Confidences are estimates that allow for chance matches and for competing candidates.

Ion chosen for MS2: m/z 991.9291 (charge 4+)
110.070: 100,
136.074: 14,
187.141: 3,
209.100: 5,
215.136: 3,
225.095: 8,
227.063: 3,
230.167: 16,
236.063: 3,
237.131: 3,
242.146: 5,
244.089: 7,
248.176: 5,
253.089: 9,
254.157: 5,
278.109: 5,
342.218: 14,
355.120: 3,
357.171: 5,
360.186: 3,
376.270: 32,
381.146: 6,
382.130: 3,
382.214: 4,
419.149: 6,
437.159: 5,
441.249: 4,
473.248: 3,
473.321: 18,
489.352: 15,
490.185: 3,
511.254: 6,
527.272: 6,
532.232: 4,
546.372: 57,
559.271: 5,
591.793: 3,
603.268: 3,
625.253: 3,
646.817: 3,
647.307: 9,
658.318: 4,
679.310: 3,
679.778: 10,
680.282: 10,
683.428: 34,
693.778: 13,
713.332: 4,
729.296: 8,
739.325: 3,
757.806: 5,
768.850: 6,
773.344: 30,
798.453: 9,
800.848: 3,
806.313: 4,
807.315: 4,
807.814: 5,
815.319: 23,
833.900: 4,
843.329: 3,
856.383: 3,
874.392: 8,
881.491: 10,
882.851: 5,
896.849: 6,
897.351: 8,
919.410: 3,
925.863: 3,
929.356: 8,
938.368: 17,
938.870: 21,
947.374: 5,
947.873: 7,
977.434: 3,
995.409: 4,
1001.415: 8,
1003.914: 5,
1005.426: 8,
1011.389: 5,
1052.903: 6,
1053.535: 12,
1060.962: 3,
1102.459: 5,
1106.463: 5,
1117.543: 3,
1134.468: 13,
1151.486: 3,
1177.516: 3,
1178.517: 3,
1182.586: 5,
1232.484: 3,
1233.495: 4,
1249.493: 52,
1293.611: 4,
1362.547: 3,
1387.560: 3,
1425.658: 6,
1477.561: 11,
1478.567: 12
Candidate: (ac)-ADPRQEFDTMEDHAGDYTLLQDQEGDM(ox)DHGLK(tmt)
Posterior probability: 90%
Not ruled out: nothing close
Chemical formula: C163[13C]4H251N44[15N]O63S2
Precursor error: -12.4 ppm
Cleavages seen: 16 of 31
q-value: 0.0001
Assignments: 376.270 = y1; 489.352 = y2; 546.372 = y3; 683.428 = y4; 342.218 = y4^2; 798.453 = y5; 473.248 = y6^2; 1117.543 = y8; 559.271 = y8^2; 739.325 = b6; 1001.415 = b8; 1102.459 = b9; 1233.495 = b10; 1362.547 = b11; 1477.561 = b12; 807.814 = b13^2; 843.329 = b14^2; 929.356 = b16^2; 881.491 = y6-64; 441.249 = y6-64^2; 1053.535 = y8-64; 527.272 = y8-64^2; 679.310 = y10-17^2; 1425.658 = y11-64; 800.848 = y12-17^2; 1052.903 = b18-17^2; 244.089 = AGD internal; 357.171 = LQD internal; 381.146 = DHAG internal; 382.130 = EDH internal; 382.214 = PRQ internal; 437.159 = GDYT internal; 511.254 = PRQE internal; 658.318 = PRQEF internal; 773.344 = PRQEFD internal; 110.070 = imm(H); 136.074 = imm(Y); 230.167 = intact tag; 1478.567 = b12 13C

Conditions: Source species: Mus musculus. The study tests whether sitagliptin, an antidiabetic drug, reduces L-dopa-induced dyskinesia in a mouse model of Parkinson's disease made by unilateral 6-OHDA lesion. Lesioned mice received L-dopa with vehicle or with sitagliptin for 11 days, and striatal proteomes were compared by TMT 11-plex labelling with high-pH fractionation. Peptides were generated by digestion with trypsin. MS/MS on Orbitrap Exploris 240, fragmentation by HCD.